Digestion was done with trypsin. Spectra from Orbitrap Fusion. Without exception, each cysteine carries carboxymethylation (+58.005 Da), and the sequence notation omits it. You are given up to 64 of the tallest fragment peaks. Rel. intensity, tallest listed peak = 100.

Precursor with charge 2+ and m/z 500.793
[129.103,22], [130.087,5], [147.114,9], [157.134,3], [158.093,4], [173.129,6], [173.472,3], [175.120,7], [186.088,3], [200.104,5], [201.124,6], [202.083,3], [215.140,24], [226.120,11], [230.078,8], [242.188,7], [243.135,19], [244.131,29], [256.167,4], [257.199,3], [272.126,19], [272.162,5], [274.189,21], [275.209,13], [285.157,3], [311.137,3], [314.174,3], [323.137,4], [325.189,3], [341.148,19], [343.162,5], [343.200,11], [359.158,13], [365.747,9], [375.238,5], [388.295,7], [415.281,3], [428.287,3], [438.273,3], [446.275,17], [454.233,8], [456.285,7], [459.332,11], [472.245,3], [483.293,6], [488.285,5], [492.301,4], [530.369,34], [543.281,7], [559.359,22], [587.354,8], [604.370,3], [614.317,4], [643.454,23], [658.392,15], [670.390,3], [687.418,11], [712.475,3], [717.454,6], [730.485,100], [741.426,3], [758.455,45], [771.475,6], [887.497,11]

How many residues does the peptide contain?
9 residues in total.

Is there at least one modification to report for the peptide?
Negative.

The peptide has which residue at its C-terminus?
R, arginine.

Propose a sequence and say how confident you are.
LEAQLASLR (confident, 99%)

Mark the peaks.
  158.093 y1-NH3
  175.120 y1
  215.140 a2
  243.135 b2
  272.162 LAS internal
  314.174 b3
  375.238 y3
  446.275 y4
  559.359 y5
  670.390 y6-NH3
  687.418 y6
  741.426 y7-NH3
  758.455 y7
  887.497 y8
Probably co-isolated: NDLAVVDVR [z=2] - b2 230.078, y2 274.189, b3 343.162, y4 488.285, y5 587.354, y6 658.392, y7 771.475